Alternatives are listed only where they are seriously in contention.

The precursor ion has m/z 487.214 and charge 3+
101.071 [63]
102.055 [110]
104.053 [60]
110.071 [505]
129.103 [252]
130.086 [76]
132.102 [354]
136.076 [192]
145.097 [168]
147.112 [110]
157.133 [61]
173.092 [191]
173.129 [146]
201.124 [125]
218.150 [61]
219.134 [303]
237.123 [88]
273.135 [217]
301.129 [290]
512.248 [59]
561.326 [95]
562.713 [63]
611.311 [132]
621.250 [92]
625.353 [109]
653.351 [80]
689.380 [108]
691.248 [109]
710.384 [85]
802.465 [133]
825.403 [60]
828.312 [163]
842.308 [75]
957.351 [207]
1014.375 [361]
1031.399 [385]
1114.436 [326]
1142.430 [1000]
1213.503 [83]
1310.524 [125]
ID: HYSGMDHEGQVSL
ID confidence: 99%
Calculated monoisotopic mass: 1458.6198 Da
Explained intensity: 65%
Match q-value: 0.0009
Protein's organism: Nematostella vectensis
Stretches of unproven order: H1-Y2, S3-D6
Fragment matches: 1142.430 is b10 | 110.071 is H immonium | 1014.375 is b9 | 132.102 is y1 | 1114.436 is a10 | 219.134 is y2 | 301.129 is b2 | 273.135 is a2 | 957.351 is b8 | 136.076 is Y immonium | 828.312 is b7 | 201.124 is y2-18 | 1310.524 is b12-18 | 102.055 is E immonium | 691.248 is b6 | 621.250 is b11^2 | 562.713 is b10-18^2 | 101.071 is Q immonium | 104.053 is M immonium

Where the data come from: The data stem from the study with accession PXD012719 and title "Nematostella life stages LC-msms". The sample analysed here came from Nematostella vectensis. Peptides were produced with trypsin as the protease. Instrument = Q Exactive. The software merged each recognised isotope cluster into one peak at charge 1.